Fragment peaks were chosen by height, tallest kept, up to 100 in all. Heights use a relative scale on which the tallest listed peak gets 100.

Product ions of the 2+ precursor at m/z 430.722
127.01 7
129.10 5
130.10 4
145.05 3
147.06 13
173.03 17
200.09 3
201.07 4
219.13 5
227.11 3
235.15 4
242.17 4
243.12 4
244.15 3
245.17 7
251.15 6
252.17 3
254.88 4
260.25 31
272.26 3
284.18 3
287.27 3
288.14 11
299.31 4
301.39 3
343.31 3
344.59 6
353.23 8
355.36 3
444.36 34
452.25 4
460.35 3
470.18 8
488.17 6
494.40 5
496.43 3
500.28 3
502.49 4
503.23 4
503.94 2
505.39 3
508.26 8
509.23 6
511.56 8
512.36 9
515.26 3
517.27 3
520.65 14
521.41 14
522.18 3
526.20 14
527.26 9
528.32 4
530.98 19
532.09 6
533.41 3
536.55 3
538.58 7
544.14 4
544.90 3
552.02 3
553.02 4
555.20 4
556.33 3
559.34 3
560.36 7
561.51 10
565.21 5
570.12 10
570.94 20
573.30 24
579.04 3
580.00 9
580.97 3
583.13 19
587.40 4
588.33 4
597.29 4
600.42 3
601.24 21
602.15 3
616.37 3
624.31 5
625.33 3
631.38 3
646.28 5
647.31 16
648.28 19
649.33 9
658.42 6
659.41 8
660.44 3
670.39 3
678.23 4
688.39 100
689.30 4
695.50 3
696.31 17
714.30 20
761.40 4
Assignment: GDDEAILK
Assignment confidence: 99%
Modifications: none
Elemental formula: C36H61N9O15
Cleavages seen: 6 of 7
Species: Bdellovibrio bacteriovorus
Fragment annotation:
129.10 y1-H2O
145.05 a2
147.06 y1
173.03 b2
242.17 y2-H2O
260.25 y2
288.14 b3
444.36 y4
470.18 b5-H2O
488.17 b5
573.30 y5
583.13 b6-H2O
601.24 b6
602.15 b6 isotope
670.39 y6-H2O
688.39 y6
689.30 y6 isotope
696.31 b7-H2O
714.30 b7

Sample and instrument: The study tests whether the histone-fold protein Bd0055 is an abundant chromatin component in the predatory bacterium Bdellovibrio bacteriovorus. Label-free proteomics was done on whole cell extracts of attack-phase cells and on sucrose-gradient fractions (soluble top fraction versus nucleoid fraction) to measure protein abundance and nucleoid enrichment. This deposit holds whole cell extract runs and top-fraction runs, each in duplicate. Conditions of this sample: organism: Bdellovibrio bacteriovorus; material: cells; extract: sucrose gradient top fraction (soluble cytosolic proteins); method: LTQ Orbitrap Velos, CID, 120 min stepped gradient. The protease used was trypsin. The peptide ions were fragmented by CID. Fragment m/z values are accurate only to about 0.5.